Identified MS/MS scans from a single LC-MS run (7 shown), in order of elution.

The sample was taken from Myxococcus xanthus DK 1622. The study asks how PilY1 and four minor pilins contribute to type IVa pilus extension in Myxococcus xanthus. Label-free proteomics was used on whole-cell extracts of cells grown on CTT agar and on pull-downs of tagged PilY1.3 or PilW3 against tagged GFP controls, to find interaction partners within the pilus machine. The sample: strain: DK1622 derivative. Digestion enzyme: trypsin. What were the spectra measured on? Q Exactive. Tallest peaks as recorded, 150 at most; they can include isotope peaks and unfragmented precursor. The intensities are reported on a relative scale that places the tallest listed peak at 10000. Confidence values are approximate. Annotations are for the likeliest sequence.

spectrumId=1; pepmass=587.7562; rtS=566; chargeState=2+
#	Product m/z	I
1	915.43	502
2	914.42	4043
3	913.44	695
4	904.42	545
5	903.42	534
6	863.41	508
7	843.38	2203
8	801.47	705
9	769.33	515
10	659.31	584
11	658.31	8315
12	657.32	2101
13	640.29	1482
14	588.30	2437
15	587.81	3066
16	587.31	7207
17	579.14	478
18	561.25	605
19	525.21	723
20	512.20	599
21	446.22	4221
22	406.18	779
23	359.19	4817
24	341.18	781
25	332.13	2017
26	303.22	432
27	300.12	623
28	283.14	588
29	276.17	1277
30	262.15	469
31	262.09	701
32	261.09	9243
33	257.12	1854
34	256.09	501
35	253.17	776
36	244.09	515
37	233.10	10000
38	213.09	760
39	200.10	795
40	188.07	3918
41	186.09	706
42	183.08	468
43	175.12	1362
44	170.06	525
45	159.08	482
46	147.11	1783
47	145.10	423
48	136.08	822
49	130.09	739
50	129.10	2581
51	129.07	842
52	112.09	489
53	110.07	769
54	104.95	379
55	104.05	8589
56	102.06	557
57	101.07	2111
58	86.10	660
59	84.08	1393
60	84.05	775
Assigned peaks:
y1+ 147.11
y3+ 359.19
y4+ 446.22
y5+ 561.25
y6+ 658.31
y8+ 843.38
y9+ 914.42
b2+ 261.09
b3+ 332.13
y1-H2O+ 129.10
y1-NH3+ 130.09
y3-H2O+ 341.18
y6-H2O+ 640.29
y7-NH3+ 769.33
a2+ 233.10
int(AG) 129.07
int(GQ) 186.09
int(PN(deam)) 213.09
int(AGQ) 257.12
int(PN(deam)S) 300.12
int(PN(deam)SPD) 512.20
immonium E-H2O 84.05
immonium K-NH3 84.08
immonium Q 101.07
immonium E 102.06
immonium M 104.05
b2+ isotope 262.09
y6+ isotope 659.31
y9+ isotope 915.43
Best hit: MEAGQPN(deam)SPDK, probability 0.99
Elemental formula: C47H75N13O20S
Precursor mass error: +0.5 ppm
Intensity explained: 68%
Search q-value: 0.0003

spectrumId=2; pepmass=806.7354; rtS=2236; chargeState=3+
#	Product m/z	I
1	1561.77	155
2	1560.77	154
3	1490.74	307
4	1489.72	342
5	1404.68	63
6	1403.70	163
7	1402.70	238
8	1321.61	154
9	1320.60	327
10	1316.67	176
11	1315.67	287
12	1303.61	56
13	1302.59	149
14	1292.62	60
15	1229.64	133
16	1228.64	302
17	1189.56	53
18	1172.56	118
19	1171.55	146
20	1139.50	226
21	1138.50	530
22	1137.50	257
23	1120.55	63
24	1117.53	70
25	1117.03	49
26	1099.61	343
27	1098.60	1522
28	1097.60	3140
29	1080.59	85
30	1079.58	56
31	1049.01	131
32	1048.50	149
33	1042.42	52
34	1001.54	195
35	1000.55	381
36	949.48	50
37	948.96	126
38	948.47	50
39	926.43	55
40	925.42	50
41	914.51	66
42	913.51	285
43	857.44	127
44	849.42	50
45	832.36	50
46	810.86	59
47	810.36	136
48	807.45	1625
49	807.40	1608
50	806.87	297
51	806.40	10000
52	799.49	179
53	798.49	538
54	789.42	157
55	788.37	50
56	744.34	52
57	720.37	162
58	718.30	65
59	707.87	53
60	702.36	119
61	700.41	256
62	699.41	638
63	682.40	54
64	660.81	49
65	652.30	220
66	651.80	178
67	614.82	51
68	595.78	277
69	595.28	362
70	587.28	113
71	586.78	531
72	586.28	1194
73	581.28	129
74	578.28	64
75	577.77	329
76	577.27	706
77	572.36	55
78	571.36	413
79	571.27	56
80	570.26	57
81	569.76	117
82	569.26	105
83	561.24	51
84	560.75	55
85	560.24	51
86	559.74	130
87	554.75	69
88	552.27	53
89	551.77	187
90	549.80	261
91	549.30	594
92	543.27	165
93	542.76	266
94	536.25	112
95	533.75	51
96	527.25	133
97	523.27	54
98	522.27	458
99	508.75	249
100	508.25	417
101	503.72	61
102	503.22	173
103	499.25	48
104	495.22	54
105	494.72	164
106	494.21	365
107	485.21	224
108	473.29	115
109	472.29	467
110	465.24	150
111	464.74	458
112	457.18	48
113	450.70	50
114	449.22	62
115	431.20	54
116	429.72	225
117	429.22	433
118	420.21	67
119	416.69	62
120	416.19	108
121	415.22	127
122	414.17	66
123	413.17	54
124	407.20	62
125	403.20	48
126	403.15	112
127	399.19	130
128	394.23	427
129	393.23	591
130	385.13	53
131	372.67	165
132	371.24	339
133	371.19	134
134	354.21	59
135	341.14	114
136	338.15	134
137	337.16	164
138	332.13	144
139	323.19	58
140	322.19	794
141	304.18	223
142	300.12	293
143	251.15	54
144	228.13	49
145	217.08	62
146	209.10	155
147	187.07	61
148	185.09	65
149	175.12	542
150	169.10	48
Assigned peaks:
y1+ 175.12
y3+ 371.24
y4+ 472.29
y5+ 571.36
y6+ 699.41
y7+ 798.49
y8+ 913.51
y9+ 1000.55
y10+ 1097.60
y10++ 549.30
y11+ 1228.64
y11++ 614.82
y12+ 1315.67
y13+ 1402.70
y15+ 1560.77
y16++ 849.42
y18++ 948.47
y20++ 1048.50
y21++ 1117.03
b3+ 322.19
b4+ 393.23
b5+ 522.27
b7+ 720.37
b8+ 857.44
b8++ 429.22
b9++ 464.74
b10++ 508.25
b11++ 551.77
b12+ 1189.56
b12++ 595.28
b13+ 1320.60
b13++ 660.81
b16++ 810.36
y3-NH3+ 354.21
y4-NH3++ 228.13
y10-H2O+ 1079.58
b3-H2O+ 304.18
b7-H2O+ 702.36
b8-H2O++ 420.21
b10-H2O++ 499.25
b11-H2O++ 542.76
b12-H2O+ 1171.55
b12-H2O++ 586.28
b13-H2O+ 1302.59
b13-H2O++ 651.80
precursor+++ 806.40
int(PS) 185.09
int(HA) 209.10
int(LH) 251.15
int(PSD) 300.12
int(HAE) 338.15
int(AEPT) 399.19
int(PTHA) 407.20
int(PSDVQ) 527.25
b3+ isotope 323.19
b8++ isotope 429.72
b9++ isotope 465.24
y4+ isotope 473.29
b10++ isotope 508.75
b5+ isotope 523.27
b11-H2O++ isotope 543.27
y10++ isotope 549.80
b11++ isotope 552.27
y5+ isotope 572.36
b12-H2O++ isotope 586.78
b12-H2O++ 2nd isotope 587.28
b12++ isotope 595.78
b13-H2O++ isotope 652.30
y6+ isotope 700.41
y7+ isotope 799.49
b16++ isotope 810.86
y8+ isotope 914.51
y18++ isotope 948.96
y9+ isotope 1001.54
y20++ isotope 1049.01
y10-H2O+ isotope 1080.59
y10+ isotope 1098.60
y10+ 2nd isotope 1099.61
y21++ isotope 1117.53
b12-H2O+ isotope 1172.56
y11+ isotope 1229.64
y12+ isotope 1316.67
b13+ isotope 1321.61
y13+ isotope 1403.70
y15+ isotope 1561.77
Best hit: ALHAEPTHASSSMPSDVQVTPVR with an M+1 precursor, probability 0.99
Elemental formula: C102H165N31O35S
Intensity explained: 74%
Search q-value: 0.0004

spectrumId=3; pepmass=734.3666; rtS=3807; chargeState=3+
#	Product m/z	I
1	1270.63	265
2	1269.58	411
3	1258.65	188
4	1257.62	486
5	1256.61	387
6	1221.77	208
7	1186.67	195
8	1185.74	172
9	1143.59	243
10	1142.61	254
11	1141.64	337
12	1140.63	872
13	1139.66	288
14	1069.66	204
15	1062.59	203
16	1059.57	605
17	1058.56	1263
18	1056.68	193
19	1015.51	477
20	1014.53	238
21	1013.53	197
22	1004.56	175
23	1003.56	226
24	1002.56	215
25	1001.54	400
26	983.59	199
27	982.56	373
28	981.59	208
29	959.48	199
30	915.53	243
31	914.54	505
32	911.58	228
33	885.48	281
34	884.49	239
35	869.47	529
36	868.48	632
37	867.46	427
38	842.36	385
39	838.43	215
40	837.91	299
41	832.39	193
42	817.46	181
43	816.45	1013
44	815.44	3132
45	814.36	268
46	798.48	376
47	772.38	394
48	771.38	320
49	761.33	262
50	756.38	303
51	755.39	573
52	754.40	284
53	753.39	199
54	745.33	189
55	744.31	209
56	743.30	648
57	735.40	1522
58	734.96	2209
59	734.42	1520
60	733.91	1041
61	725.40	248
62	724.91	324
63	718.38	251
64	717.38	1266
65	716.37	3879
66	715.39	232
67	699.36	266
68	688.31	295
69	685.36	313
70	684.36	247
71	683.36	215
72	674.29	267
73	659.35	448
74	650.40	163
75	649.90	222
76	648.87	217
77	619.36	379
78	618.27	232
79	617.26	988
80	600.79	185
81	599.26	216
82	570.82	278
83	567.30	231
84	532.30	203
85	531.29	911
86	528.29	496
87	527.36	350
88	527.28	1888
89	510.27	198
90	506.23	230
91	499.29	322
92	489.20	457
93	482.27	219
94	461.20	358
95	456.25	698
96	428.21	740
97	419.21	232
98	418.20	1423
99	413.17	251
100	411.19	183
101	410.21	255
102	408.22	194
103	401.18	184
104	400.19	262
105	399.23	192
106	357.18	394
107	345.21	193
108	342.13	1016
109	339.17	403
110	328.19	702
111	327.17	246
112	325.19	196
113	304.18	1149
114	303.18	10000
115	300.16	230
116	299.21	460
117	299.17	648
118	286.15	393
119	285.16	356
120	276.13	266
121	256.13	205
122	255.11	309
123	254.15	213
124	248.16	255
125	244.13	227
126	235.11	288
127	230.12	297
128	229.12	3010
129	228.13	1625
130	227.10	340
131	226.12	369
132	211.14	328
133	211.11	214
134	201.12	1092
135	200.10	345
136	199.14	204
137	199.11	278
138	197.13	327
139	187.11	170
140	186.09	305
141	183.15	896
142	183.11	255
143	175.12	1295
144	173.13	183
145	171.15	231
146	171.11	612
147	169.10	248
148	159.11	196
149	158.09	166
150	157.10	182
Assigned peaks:
y1+ 175.12
y2+ 303.18
y3+ 418.20
y4+ 531.29
y5+ 659.35
y6+ 716.37
y7+ 815.44
y7++ 408.22
y9+ 1001.54
y10+ 1058.56
y15++ 837.91
b2+ 229.12
b3+ 328.19
b4+ 456.25
b5+ 527.28
y1-NH3+ 158.09
y2-NH3+ 286.15
y3-H2O+ 400.19
y3-NH3+ 401.18
b2-H2O+ 211.11
b12-H2O+ 1269.58
a2+ 201.12
a5+ 499.29
int(VG) 157.10
int(SV-CO) 159.11
int(AP) 169.10
int(VV-CO) 171.15
int(QG) 186.09
int(SV) 187.11
int(PE-CO) 199.11
int(VV) 199.14
int(QA) 200.10
int(GSV-H2O) 226.12
int(PE) 227.10
int(VQ) 228.13
int(GSV) 244.13
int(FQ) 276.13
int(VGQ) 285.16
int(VQA) 299.17
int(EVQ-H2O) 339.17
int(PED) 342.13
int(EVQ) 357.18
int(EVQA) 428.21
int(PEDF) 489.20
int(PEDFQ) 617.26
b2+ isotope 230.12
y2+ isotope 304.18
y3+ isotope 419.21
b5+ isotope 528.29
y6+ isotope 717.38
y6+ 2nd isotope 718.38
y7+ isotope 816.45
y7+ 2nd isotope 817.46
y10+ isotope 1059.57
Best hit: VEVQAPEDFQGSVVGQLN(deam)QR, probability 0.99
Elemental formula: C94H149N27O34
Precursor mass error: +0.9 ppm
Intensity explained: 59%
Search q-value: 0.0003

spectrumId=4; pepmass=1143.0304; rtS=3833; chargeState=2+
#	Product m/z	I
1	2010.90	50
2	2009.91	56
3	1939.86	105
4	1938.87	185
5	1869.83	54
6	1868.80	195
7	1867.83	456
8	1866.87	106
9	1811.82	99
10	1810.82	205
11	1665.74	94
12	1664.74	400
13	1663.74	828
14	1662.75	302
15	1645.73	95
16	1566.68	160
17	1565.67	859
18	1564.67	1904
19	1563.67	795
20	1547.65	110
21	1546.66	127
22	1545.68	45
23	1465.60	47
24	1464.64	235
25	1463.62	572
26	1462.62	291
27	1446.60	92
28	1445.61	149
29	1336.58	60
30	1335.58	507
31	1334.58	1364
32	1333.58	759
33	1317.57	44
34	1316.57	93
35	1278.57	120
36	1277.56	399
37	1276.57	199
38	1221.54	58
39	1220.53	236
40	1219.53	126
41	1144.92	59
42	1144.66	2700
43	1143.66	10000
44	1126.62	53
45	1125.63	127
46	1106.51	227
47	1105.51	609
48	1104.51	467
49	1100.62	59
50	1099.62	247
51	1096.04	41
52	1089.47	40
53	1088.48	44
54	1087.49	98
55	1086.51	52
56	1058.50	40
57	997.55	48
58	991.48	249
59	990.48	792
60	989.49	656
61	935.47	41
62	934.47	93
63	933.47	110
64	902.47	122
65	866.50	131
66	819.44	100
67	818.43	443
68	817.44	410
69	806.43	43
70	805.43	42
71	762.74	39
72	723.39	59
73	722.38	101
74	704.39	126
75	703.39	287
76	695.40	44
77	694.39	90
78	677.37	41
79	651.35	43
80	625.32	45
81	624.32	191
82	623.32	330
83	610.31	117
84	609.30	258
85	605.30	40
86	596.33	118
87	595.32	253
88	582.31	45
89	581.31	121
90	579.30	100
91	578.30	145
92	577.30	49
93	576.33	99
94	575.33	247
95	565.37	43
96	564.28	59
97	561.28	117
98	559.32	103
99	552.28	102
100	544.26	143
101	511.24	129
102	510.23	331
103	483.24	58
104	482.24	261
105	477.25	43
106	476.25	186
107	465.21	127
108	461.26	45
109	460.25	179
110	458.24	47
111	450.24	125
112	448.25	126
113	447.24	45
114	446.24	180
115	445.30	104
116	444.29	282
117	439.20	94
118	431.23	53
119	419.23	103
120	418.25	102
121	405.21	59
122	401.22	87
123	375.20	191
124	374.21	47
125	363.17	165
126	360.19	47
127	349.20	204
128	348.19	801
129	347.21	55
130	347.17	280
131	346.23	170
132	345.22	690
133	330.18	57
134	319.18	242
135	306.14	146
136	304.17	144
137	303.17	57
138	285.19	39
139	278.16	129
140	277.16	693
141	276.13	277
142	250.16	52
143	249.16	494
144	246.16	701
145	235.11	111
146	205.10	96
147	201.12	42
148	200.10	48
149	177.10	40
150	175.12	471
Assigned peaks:
y1+ 175.12
y2+ 246.16
y3+ 345.22
y4+ 444.29
y5+ 575.33
y6+ 703.39
y7+ 817.44
y9+ 989.49
y10+ 1104.51
y11+ 1219.53
y12+ 1276.57
y13+ 1333.58
y14+ 1462.62
y15+ 1563.67
y16+ 1662.75
b2+ 277.16
b3+ 348.19
b4+ 419.23
b5+ 476.25
b6+ 623.32
b7+ 722.38
y10-H2O+ 1086.51
y10-NH3+ 1087.49
y13-NH3+ 1316.57
y14-NH3+ 1445.61
y15-NH3+ 1546.66
b3-H2O+ 330.18
b4-H2O+ 401.22
b5-H2O+ 458.24
b8-H2O+ 805.43
b16-H2O+ 1564.67
a2+ 249.16
a5+ 448.25
a6+ 595.32
a7+ 694.39
int(GF-CO) 177.10
int(AAG) 200.10
int(VT) 201.12
int(GF) 205.10
int(YA) 235.11
int(AGF) 276.13
int(GFV) 304.17
int(YAA) 306.14
int(AAGF) 347.17
int(YAAG) 363.17
int(AGFV) 375.20
int(GFVT) 405.21
a2+ isotope 250.16
b2+ isotope 278.16
y3+ isotope 346.23
b3+ isotope 349.20
y4+ isotope 445.30
y5+ isotope 576.33
a6+ isotope 596.33
b6+ isotope 624.32
b6+ 2nd isotope 625.32
a7+ isotope 695.40
y6+ isotope 704.39
b7+ isotope 723.39
b8-H2O+ isotope 806.43
y9+ isotope 990.48
y9+ 2nd isotope 991.48
y10+ isotope 1105.51
y10+ 2nd isotope 1106.51
y13-NH3+ isotope 1317.57
y14-NH3+ isotope 1446.60
y15-NH3+ isotope 1547.65
b16-H2O+ isotope 1565.67
b16-H2O+ 2nd isotope 1566.68
Best hit: IYAAGFVTEGGDN(deam)GDNQMVVAR, probability 0.95
Elemental formula: C97H149N27O35S
Precursor mass error: +1.4 ppm
Intensity explained: 43%
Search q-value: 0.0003

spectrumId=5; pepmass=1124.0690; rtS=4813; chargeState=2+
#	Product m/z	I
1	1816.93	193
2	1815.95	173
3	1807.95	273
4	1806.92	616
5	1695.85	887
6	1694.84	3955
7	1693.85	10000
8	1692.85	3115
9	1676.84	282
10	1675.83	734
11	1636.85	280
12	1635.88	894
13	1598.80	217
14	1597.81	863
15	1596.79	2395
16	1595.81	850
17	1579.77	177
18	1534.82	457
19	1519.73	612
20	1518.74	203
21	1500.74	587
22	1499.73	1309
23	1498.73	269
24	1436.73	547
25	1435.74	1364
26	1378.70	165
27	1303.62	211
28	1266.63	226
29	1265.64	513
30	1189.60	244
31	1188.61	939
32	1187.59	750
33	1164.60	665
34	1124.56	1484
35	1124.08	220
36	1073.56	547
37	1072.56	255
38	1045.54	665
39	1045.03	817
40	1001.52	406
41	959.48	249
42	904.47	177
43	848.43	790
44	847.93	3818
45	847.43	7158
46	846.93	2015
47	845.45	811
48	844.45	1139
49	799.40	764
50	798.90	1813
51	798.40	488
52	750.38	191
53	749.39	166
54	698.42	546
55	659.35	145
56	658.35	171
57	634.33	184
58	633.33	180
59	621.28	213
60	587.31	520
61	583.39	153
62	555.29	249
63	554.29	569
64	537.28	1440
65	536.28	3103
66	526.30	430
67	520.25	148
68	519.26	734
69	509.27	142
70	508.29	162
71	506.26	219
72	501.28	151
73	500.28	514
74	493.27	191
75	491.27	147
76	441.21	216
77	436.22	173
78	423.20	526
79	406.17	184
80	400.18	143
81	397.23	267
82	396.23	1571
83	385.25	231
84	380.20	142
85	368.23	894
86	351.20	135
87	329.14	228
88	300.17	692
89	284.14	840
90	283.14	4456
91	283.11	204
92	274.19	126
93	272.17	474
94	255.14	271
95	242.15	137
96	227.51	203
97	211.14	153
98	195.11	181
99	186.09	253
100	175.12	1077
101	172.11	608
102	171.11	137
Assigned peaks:
y1+ 175.12
y4+ 500.28
y5+ 587.31
y6+ 658.35
y8+ 844.45
y9+ 959.48
y10+ 1072.56
y11+ 1187.59
y14+ 1498.73
y15+ 1595.81
y15++ 798.40
y16+ 1692.85
y16++ 846.93
b5+ 441.21
b6+ 554.29
y16-NH3+ 1675.83
b5-H2O+ 423.20
b6-H2O+ 536.28
b7-H2O+ 633.33
a6+ 526.30
int(PGQ) 283.14
int(PGQL) 396.23
int(PGQLP) 493.27
int(PPPVD) 506.26
int(PPPVDD) 621.28
int(PGQ) isotope 284.14
int(PGQL) isotope 397.23
y4+ isotope 501.28
b6-H2O+ isotope 537.28
b6+ isotope 555.29
b7-H2O+ isotope 634.33
y6+ isotope 659.35
y15++ isotope 798.90
y15++ 2nd isotope 799.40
y8+ isotope 845.45
y16++ isotope 847.43
y16++ 2nd isotope 847.93
y16++ 3rd isotope 848.43
y10+ isotope 1073.56
y14+ isotope 1499.73
y14+ 2nd isotope 1500.74
y16-NH3+ isotope 1676.84
y16+ isotope 1693.85
y16+ 2nd isotope 1694.84
y16+ 3rd isotope 1695.85
Best hit: GTPGQLPPPVDDIDSVASPLDR with an M+1 precursor, probability 0.99
Elemental formula: C97H156N26O35
Intensity explained: 71%
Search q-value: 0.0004

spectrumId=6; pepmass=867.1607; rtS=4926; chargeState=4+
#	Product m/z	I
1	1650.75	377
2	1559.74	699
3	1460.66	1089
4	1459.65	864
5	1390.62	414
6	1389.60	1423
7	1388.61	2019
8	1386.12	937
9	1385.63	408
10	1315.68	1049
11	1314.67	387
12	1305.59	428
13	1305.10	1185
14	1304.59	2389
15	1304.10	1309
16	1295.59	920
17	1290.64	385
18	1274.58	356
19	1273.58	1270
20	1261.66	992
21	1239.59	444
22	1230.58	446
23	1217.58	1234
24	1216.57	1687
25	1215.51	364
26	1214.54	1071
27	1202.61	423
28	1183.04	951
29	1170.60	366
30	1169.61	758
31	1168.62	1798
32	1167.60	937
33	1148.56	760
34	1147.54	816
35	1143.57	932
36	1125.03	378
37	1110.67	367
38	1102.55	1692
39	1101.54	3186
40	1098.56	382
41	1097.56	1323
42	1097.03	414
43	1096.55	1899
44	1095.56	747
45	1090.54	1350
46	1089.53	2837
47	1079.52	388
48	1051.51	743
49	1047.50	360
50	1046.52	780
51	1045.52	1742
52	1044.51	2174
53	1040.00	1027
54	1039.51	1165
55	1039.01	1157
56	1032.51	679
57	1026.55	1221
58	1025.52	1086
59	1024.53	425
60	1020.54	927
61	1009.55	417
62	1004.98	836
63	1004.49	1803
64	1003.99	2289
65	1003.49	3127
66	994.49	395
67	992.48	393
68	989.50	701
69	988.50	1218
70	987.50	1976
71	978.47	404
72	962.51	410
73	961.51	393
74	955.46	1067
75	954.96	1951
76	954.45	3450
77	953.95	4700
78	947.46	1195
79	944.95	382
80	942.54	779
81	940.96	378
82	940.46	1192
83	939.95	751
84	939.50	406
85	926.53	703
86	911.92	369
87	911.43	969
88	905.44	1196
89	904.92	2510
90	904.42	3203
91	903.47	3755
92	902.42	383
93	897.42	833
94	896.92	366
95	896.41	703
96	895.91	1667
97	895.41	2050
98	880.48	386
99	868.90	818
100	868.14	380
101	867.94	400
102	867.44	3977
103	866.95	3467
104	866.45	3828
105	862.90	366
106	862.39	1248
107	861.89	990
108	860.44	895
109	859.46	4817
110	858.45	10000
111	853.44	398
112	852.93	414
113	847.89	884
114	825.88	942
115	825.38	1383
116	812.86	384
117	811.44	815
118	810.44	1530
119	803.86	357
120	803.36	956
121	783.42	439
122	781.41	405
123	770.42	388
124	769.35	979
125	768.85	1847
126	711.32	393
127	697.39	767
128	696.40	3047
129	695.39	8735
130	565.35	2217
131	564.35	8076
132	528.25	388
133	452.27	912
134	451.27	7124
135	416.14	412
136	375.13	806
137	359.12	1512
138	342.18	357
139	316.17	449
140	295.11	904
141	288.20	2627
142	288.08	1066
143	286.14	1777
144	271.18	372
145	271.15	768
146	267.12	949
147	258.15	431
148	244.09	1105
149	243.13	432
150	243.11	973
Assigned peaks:
y2+ 288.20
y3+ 451.27
y4+ 564.35
y5+ 695.39
y6+ 858.45
y7+ 987.50
y8+ 1044.51
y9+ 1101.54
y10+ 1216.57
y11+ 1273.58
y12+ 1388.61
y13+ 1459.65
y24++ 1295.59
b3+ 316.17
b11+ 1214.54
b14++ 768.85
b15++ 825.38
b16++ 868.90
b17++ 904.42
b18++ 953.95
b19++ 1003.49
b20++ 1039.01
b22++ 1125.03
b26++ 1304.10
b27++ 1385.63
y2-NH3+ 271.18
b5-H2O+ 528.25
b17-H2O++ 895.41
b18-H2O++ 944.95
b19-H2O++ 994.49
b25-H2O++ 1230.58
precursor-H2O++++ 862.39
int(EL) 243.13
int(AN(deam)G) 244.09
int(SAV) 258.15
int(YM-CO) 267.12
int(VAN(deam)) 286.14
int(N(deam)GD) 288.08
int(YM) 295.11
int(AN(deam)GD) 359.12
y3+ isotope 452.27
y4+ isotope 565.35
y5+ isotope 696.40
b14++ isotope 769.35
b15++ isotope 825.88
y6+ isotope 859.46
b17-H2O++ isotope 895.91
b17-H2O++ 2nd isotope 896.41
b17-H2O++ 3rd isotope 896.92
b18++ isotope 954.45
b18++ 2nd isotope 954.96
b18++ 3rd isotope 955.46
y7+ isotope 988.50
y7+ 2nd isotope 989.50
b19++ isotope 1003.99
b19++ 2nd isotope 1004.49
b20++ isotope 1039.51
b20++ 2nd isotope 1040.00
y8+ isotope 1045.52
y8+ 2nd isotope 1046.52
y9+ isotope 1102.55
y10+ isotope 1217.58
y11+ isotope 1274.58
b26++ isotope 1304.59
b26++ 2nd isotope 1305.10
b26++ 3rd isotope 1305.59
b27++ isotope 1386.12
y12+ isotope 1389.60
y12+ 2nd isotope 1390.62
y13+ isotope 1460.66
Best hit: IAMTELDTSHDGQHISAVVAN(deam)GDGGEYMLYLR with an M+1 precursor, probability 0.90
Elemental formula: C148H230N40O52S2
Intensity explained: 64%

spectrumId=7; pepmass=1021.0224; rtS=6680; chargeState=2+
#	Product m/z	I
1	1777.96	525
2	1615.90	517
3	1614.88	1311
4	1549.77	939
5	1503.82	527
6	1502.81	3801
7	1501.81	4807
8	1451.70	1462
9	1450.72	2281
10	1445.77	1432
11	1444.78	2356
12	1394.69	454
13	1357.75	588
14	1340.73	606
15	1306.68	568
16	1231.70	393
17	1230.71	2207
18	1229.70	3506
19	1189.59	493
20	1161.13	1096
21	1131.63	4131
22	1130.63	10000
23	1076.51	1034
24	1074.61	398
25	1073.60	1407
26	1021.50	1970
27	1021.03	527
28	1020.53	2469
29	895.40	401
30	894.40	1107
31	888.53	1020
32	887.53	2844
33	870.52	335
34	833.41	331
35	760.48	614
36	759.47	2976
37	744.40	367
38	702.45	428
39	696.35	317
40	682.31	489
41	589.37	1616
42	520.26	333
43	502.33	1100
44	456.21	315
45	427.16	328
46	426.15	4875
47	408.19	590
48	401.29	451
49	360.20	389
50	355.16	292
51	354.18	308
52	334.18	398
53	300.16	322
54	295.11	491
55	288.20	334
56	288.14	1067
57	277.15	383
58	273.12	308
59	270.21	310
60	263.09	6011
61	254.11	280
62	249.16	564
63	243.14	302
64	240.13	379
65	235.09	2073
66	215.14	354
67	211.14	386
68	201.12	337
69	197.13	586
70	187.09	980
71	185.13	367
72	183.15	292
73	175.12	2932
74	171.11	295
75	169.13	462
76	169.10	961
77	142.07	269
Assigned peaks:
y1+ 175.12
y2+ 288.20
y3+ 401.29
y4+ 502.33
y5+ 589.37
y6+ 702.45
y7+ 759.47
y8+ 887.53
y9+ 1073.60
y10+ 1130.63
y11+ 1229.70
y12+ 1357.75
y13+ 1444.78
y14+ 1501.81
y15+ 1614.88
y16+ 1777.96
b2+ 263.09
b3+ 426.15
y12-NH3+ 1340.73
a2+ 235.09
precursor++ 1020.53
int(LG) 171.11
int(TL-H2O) 197.13
int(LS) 201.12
int(TL) 215.14
int(YL-CO) 249.16
int(GSQ) 273.12
int(YL) 277.15
int(MY) 295.11
int(YLG) 334.18
int(MYL) 408.19
b3+ isotope 427.16
y7+ isotope 760.48
y8+ isotope 888.53
precursor++ isotope 1021.03
y9+ isotope 1074.61
y10+ isotope 1131.63
y11+ isotope 1230.71
y11+ 2nd isotope 1231.70
y13+ isotope 1445.77
y14+ isotope 1502.81
y14+ 2nd isotope 1503.82
y15+ isotope 1615.90
Best hit: MMYLGSQVGWQGLSTLLR with an M+1 precursor, probability 0.99
Elemental formula: C91H146N24O25S2
Intensity explained: 77%
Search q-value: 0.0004